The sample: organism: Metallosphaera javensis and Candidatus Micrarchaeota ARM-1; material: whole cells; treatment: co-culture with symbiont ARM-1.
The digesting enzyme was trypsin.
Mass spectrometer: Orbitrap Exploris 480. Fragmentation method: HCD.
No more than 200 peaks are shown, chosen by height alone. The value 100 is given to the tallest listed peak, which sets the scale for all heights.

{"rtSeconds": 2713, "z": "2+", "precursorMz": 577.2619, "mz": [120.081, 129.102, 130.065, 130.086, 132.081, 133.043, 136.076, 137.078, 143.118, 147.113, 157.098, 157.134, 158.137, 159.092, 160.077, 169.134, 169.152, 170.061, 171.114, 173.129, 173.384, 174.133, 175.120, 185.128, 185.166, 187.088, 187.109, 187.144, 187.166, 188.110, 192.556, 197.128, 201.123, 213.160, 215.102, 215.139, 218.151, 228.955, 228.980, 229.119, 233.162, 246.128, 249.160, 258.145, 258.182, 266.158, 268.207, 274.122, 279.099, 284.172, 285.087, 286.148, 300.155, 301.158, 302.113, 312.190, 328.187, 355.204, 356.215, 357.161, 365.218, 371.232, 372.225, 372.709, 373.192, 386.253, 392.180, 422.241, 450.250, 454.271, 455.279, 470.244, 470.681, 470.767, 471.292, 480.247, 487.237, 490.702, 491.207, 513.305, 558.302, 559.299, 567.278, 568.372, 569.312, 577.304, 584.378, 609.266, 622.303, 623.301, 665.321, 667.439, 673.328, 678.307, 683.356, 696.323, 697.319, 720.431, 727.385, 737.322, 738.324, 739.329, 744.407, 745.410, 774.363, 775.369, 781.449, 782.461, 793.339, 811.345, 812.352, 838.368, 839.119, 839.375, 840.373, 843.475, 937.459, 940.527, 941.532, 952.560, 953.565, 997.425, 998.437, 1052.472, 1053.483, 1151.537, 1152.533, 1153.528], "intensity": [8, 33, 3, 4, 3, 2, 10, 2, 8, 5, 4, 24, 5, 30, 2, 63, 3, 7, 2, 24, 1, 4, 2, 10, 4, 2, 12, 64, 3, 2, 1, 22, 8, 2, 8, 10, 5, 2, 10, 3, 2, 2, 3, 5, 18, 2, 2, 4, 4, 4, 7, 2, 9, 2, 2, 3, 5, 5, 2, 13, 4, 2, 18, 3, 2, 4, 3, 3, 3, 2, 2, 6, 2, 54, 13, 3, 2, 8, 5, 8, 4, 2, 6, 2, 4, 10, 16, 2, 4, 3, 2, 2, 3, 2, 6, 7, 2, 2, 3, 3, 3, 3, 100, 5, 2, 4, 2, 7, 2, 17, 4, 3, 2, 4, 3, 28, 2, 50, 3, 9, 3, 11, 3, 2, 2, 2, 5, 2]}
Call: GVWDESDFAK
Assignment confidence: 99%
PTMs: none; Intensity explained: 16%; Observed mass: 1152.509 Da; Order not fixed by the main ion series: G1-V2
Peak annotations: 147.113 = y1 | 218.151 = y2 | 365.218 = y3 | 480.247 = y4 | 567.278 = y5 | 696.323 = y6 | 811.345 = y7 | 997.425 = y8 | 157.098 = b2 | 130.086 = y1-17 | 201.123 = y2-17 | 678.307 = y6-18 | 793.339 = y7-18 | 490.702 = y8-17^2+ | 129.102 = a2 | 120.081 = immonium F | 159.092 = immonium W | 491.207 = y8-17^2+ isotope | 812.352 = y7 isotope | 998.437 = y8 isotope